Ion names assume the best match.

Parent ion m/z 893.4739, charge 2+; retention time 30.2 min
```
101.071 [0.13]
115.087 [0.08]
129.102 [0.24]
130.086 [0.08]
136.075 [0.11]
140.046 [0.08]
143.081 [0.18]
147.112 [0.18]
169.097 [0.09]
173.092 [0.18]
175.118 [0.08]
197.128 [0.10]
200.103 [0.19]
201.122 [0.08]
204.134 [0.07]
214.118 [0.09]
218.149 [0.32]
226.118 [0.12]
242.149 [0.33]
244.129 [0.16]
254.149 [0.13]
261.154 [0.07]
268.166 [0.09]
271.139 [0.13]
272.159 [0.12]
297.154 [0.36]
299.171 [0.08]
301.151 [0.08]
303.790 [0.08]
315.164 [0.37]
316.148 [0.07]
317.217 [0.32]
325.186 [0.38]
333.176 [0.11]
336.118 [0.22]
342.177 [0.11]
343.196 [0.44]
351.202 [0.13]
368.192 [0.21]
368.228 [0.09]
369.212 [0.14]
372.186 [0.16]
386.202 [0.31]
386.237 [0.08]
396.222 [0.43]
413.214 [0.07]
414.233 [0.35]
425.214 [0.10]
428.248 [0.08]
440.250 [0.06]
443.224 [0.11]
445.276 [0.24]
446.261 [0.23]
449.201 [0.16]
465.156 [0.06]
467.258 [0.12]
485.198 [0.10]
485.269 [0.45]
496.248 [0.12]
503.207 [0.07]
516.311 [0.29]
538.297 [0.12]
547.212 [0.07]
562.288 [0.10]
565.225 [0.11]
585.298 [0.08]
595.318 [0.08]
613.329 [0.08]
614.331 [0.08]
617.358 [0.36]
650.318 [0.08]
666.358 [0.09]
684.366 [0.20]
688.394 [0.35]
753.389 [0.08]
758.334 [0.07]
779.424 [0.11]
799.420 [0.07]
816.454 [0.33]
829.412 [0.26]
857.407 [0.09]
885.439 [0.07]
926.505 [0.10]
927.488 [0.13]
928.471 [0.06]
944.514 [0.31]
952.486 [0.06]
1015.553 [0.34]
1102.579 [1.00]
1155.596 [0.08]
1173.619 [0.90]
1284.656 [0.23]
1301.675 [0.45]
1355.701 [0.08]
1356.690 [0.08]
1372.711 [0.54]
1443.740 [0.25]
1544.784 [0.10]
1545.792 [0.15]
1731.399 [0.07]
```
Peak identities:
m/z 147.112: y1 +K
m/z 218.149: y2 +A
m/z 317.217: y3 +V
m/z 445.276: y4 +Q
m/z 516.311: y5 +A
m/z 617.358: y6 +T
m/z 688.394: y7 +A
m/z 816.454: y8 +Q
m/z 944.514: y9 +Q
m/z 1015.553: y10 +A
m/z 1102.579: y11 +S
m/z 1173.619: y12 +A
m/z 1301.675: y13 +Q
m/z 1372.711: y14 +A
m/z 1443.740: y15 +A
m/z 1544.784: y16 +T
m/z 143.081: b2 +AA
m/z 242.149: b3 +V
m/z 343.196: b4 +T
m/z 414.233: b5 +A
m/z 485.269: b6 +A
m/z 613.329: b7 +Q
m/z 684.366: b8 +A
m/z 129.102: y1-H2O
m/z 130.086: y1-NH3
m/z 201.122: y2-NH3
m/z 428.248: y4-NH3
m/z 799.420: y8-NH3
m/z 926.505: y9-H2O
m/z 927.488: y9-NH3
m/z 1155.596: y12-H2O
m/z 1284.656: y13-NH3
m/z 325.186: b4-H2O
m/z 396.222: b5-H2O
m/z 467.258: b6-H2O
m/z 595.318: b7-H2O
m/z 666.358: b8-H2O
m/z 753.389: b9-H2O
m/z 952.486: b11-H2O
m/z 115.087: a2
m/z 386.237: a5
m/z 173.092: internal TA
m/z 200.103: internal AQ
m/z 226.118: internal TAA-H2O
m/z 244.129: internal TAA
m/z 254.149: internal AVT-H2O
m/z 271.139: internal AAQ
m/z 272.159: internal AVT
m/z 299.171: internal AQV
m/z 301.151: internal QAT
m/z 342.177: internal AAQA
m/z 372.186: internal TAAQ
m/z 101.071: imm(Q)
m/z 1545.792: y16+i
Rank 1: AAVTAAQASAQQATAQVAK
Chance of being right: 99%
Alternative assignments: none
Modifications: none
Calculated mass: 1784.9381 Da
Mass error: -2.7 ppm
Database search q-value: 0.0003
From protein: Septin (LOC116290636, A0A6P8HEZ4)
Protein positions: 403-421
Precursor neutral mass: 1784.933 Da
Residues whose order the peaks leave open: none

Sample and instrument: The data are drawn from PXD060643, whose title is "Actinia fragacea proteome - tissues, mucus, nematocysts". Source organism: Actinia fragacea. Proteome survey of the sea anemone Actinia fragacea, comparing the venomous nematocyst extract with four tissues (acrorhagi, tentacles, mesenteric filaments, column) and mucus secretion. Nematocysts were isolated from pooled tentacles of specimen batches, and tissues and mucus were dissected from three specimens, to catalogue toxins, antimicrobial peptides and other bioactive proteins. Sample conditions: extract: SDT buffer protein extract, trypsin digest. Digestion: trypsin. The spectra were recorded on Q Exactive HF.